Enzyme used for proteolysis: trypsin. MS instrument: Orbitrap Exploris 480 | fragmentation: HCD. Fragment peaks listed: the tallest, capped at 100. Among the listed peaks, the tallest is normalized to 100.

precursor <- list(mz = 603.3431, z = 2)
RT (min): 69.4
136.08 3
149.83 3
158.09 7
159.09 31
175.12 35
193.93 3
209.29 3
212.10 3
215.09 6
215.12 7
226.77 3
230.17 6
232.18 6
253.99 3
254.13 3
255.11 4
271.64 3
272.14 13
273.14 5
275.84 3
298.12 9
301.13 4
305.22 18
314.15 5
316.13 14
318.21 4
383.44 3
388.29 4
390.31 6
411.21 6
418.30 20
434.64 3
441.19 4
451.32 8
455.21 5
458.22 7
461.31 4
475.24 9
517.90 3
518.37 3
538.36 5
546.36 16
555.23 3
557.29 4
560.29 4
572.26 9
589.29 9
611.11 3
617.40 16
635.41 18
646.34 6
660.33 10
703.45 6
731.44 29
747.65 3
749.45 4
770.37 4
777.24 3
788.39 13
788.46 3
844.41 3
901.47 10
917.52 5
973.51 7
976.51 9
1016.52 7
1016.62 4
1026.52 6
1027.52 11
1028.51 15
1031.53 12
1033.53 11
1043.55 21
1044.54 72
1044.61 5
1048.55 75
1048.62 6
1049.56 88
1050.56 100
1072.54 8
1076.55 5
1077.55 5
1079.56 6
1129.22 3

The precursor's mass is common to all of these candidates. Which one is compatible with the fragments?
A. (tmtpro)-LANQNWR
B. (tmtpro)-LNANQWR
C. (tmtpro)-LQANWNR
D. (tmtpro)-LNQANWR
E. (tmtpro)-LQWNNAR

C; (tmtpro)-LQANWNR. Matched b and y ions: 5 for A, 3 for B, 10 for C, 5 for D and 5 for E.

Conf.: 99%
Matched peaks: 158.09 y1-NH3, 159.09 imm W, 175.12 y1, 272.14 y2-NH3, 305.22 whole tag, 314.15 int QAN, 390.31 a1, 418.30 b1, 458.22 y3-NH3, 475.24 y3, 546.36 b2, 572.26 y4-NH3, 589.29 y4, 617.40 b3, 660.33 y5, 703.45 a4, 731.44 b4, 788.39 y6, 917.52 b5